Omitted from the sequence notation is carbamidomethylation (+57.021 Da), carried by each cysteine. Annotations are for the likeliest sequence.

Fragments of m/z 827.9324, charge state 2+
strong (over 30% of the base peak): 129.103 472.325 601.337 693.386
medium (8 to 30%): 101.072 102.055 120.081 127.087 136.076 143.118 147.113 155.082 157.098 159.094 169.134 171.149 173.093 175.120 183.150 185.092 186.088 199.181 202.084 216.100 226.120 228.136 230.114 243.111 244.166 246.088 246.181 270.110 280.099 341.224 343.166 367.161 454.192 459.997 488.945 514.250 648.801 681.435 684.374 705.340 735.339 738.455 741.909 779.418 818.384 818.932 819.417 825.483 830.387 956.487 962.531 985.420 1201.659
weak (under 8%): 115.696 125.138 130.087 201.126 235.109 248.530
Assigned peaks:
- y1+ +K, 147.11
- y2+ +V, 246.18
- y7+, 681.44
- y8+ +G, 738.46
- y9+ +S, 825.48
- y10+ +H, 962.53
- y13+ +PAA, 1201.66
- y13++, 601.34
- y15++ +PS, 693.39
- b2+ +GP, 155.08
- b3+ +D, 270.11
- b4+ +P, 367.16
- b5+ +S, 454.19
- b9+, 830.39
- b15++, 648.80
- b16++ +I, 705.34
- y1-H2O+, 129.10
- y1-NH3+, 130.09
- y15-H2O++, 684.37
- a2+, 127.09
- prec-H2O++, 818.93
- prec-NH3++, 819.42
- int PS-CO, 157.10
- int PS, 185.09
- int GPA, 226.12
Peptide matches:
1. GPDPSPAAHSGPGPAIVK | confident
PTMs: none | Intensity explained: 52% | Bond coverage: 11 of 17 | Protein match: MI domain-containing protein (AXG93_960s1220, A0A176VG49) | Order not fixed by the main ion series: G1-P2, P6-A8, P12-A15

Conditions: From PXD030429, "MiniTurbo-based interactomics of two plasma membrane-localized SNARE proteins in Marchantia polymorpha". Species sampled: Marchantia polymorpha. Proteolytic enzyme: trypsin. The spectra come from Q Exactive, and fragmentation was by HCD.